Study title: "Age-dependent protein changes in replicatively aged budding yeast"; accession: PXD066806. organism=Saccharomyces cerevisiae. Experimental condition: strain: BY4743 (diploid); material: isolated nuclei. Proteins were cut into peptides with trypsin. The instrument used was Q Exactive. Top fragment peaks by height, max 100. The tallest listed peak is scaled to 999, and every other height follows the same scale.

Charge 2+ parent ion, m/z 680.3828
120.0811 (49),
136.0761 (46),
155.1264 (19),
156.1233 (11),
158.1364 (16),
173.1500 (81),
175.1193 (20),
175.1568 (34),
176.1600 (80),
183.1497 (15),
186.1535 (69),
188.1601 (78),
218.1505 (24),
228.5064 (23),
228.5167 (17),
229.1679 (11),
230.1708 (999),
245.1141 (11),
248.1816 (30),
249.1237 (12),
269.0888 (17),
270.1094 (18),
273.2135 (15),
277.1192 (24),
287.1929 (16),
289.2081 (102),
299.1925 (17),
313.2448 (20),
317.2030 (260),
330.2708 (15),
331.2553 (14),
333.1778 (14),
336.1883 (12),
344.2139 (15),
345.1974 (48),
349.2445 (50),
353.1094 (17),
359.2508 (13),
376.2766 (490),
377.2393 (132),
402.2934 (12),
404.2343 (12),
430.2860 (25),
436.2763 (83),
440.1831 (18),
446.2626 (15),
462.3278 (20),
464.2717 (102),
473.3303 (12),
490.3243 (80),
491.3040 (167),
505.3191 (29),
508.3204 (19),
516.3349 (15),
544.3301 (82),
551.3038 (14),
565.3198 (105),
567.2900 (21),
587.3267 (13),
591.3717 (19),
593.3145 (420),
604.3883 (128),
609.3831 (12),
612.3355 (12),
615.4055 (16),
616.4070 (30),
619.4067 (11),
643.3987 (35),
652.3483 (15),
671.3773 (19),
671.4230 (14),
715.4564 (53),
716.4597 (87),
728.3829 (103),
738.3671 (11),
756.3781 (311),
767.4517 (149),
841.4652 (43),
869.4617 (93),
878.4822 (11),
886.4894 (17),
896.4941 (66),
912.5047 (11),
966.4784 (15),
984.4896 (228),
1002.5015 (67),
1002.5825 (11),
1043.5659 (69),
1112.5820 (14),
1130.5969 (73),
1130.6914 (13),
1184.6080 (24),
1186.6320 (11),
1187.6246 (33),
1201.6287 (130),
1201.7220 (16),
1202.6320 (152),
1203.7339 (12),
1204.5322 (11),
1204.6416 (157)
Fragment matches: imm F = 120.0811, imm Y = 136.0761, cleaved tag = 230.1708, internal-FE-28 = 249.1237, internal-FE = 277.1192, a1 = 289.2081, b1 = 317.2030, y1-17 = 359.2508, y1 = 376.2766, a2 = 436.2763, internal-FEY = 440.1831, b2-18 = 446.2626, b2 = 464.2717, y2 = 491.3040, a3 = 565.3198, b3 = 593.3145, y3 = 604.3883, precursor-18^2 = 671.3773, a4 = 728.3829, b4-18 = 738.3671, b4 = 756.3781, y4 = 767.4517, a5 = 841.4652, b5 = 869.4617, y5-18 = 878.4822, y5 = 896.4941, b6-18 = 966.4784, b6 = 984.4896, y6 = 1043.5659
Proposed peptides:
1. (tmt)-SFEYIDK(tmt) 0.99
Mods: a TMT 6/10/11-plex tag on the N-terminus and a TMT 6/10/11-plex tag on K7 | Elemental formula: C58[13C]8H100N10[15N]2O18 | Calculated mass: 1358.7488 Da | Precursor mass error: +1.7 ppm | Matched intensity: 64% | Bonds covered: 6 of 6 | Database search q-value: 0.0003 | From protein: GTP-binding protein YPT6 (YPT6, Q99260) | Position in protein: 97-103 | Stretches of unproven order: none